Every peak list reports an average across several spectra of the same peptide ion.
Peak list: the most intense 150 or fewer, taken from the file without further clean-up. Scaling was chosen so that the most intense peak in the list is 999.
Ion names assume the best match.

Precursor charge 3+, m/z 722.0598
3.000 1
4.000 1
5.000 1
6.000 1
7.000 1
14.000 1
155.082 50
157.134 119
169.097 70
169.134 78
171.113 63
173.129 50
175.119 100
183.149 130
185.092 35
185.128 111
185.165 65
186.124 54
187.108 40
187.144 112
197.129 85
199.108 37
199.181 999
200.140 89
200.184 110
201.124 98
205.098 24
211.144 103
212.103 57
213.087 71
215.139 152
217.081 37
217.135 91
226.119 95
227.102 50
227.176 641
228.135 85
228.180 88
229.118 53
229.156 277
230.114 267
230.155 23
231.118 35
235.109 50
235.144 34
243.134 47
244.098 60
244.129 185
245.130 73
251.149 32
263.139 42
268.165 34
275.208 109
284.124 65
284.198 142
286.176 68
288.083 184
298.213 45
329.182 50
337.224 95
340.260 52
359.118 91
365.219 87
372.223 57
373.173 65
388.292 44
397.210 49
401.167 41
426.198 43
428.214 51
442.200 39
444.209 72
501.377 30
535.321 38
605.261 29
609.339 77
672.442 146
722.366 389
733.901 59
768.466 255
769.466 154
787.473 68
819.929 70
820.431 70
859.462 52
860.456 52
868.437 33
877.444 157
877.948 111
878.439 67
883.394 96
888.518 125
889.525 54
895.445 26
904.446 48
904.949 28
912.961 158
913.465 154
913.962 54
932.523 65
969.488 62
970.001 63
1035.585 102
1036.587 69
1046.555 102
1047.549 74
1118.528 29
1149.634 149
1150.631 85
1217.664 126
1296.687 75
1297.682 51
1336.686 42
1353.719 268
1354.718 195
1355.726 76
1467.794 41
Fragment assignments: 199.181 = a2, 200.184 = a2 13C, 227.176 = b2, 228.180 = b2 13C, 275.208 = y2, 288.083 = internal N[Deamidated]GD, 298.213 = internal IIA, 340.260 = b3, 359.118 = internal AN[Deamidated]GD, 388.292 = y3, 401.167 = internal N[Deamidated]GDI, 501.377 = y4, 672.442 = y6, 733.901 = y13^2, 787.473 = y7, 819.929 = y15^2, 820.431 = y15^2 13C, 868.437 = y16-H2O^2, 877.444 = y16^2, 877.948 = y16^2 13C, 878.439 = y16^2 13C2, 888.518 = y8, 889.525 = y8 13C, 904.446 = y17-NH3^2, 904.949 = y17-NH3^2 13C, 912.961 = y17^2, 913.465 = y17^2 13C, 913.962 = y17^2 13C2, 1035.585 = y9, 1036.587 = y9 13C, 1149.634 = y10, 1150.631 = y10 13C, 1296.687 = y11, 1297.682 = y11 13C, 1336.686 = y12-NH3, 1353.719 = y12, 1354.718 = y12 13C, 1355.726 = y12 13C2
Best hit: IIIAN[Deamidated]GDIGFNFTDGNLIKK, confident
Molecular formula: C99H158N24O30
Explained intensity: 45%
Bonds covered: 15 of 19

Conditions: Material from Escherichia coli was analysed. Fragmentation method: HCD.